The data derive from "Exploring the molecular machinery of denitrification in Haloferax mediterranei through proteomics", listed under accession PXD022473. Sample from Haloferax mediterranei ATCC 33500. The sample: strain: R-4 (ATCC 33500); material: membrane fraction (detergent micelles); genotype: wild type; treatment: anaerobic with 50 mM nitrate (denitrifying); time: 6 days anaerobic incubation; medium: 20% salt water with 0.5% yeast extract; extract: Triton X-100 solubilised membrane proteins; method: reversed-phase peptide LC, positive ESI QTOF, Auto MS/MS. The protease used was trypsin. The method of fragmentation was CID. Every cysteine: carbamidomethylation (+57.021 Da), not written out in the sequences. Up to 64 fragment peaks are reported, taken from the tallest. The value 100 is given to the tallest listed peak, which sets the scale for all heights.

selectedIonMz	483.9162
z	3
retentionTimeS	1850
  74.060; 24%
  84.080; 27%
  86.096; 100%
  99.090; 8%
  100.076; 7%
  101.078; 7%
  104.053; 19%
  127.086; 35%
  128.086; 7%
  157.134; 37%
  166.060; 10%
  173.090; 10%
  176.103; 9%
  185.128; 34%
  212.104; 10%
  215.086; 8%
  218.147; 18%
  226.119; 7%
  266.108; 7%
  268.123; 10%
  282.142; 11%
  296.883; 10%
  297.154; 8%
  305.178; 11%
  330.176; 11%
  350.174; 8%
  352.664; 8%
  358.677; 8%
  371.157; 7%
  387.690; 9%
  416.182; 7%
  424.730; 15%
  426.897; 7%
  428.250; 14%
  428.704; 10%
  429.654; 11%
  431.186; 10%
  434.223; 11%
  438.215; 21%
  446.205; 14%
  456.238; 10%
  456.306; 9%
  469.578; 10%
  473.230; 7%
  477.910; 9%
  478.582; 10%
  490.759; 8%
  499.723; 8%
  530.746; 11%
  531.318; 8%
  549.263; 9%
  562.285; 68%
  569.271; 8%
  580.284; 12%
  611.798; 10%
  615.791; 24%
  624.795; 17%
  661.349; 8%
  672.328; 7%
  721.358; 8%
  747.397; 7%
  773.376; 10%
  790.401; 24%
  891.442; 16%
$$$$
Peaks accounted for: 74.06 y1^2 +K, 218.15 y2 +A, 305.18 y3 +S, 434.22 y4 +E, 562.29 y6 +GA, 790.40 y8 +GK[Carbamyl], 891.44 y9 +T, 185.13 b2 +IA, 428.25 b5 +ATA, 358.68 y7-17^2, 773.38 y8-17, 624.80 y13-17^2, 157.13 a2, 477.91 precursor-18^3, 173.09 internal-AT, 330.18 internal-TGK[Carbamyl], 84.08 imm(K-17), 86.10 imm(L/I), 104.05 imm(M)
Shortlist:
1. IAATAMTGK[Carbamyl]GAESAK: 90%
Mass error: -1.8 ppm; Share of listed intensity explained: 50%; Bonds covered: 9 of 14; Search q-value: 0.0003